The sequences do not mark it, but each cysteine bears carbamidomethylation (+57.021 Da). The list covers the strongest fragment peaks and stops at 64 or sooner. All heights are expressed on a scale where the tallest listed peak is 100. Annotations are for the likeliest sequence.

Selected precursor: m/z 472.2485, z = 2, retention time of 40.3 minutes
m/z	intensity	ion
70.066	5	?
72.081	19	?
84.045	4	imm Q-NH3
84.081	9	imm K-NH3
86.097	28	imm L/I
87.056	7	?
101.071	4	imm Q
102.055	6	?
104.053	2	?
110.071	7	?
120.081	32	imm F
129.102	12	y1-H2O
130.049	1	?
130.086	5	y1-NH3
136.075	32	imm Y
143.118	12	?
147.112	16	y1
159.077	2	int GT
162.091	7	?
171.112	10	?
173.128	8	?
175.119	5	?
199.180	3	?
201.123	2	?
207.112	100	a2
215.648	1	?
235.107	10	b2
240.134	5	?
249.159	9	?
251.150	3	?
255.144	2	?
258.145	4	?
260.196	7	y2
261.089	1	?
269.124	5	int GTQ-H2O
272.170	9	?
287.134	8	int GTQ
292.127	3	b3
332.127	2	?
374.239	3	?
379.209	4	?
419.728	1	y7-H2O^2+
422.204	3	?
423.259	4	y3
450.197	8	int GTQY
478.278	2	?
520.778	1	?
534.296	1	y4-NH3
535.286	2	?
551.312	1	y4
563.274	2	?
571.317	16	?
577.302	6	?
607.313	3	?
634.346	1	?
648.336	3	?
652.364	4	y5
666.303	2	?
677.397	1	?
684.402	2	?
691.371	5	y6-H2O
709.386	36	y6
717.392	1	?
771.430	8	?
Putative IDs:
#1 SFGTQYIK - very high, 99%
Formula: C44H66N10O13
Precursor error: +1.4 ppm
Explained intensity: 64%
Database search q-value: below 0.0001
Stretches of unproven order: S1-F2
Looks chimeric with: LHQVEYAMEAVK [z=3] - b2 251.150, b3 379.209, b4 478.278, y5 577.302, b5 607.313, y6 648.336

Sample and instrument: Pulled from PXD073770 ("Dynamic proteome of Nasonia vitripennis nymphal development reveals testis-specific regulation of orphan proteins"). The sample is from Nasonia vitripennis. The digest was prepared with trypsin. What were the spectra measured on? Q Exactive HF.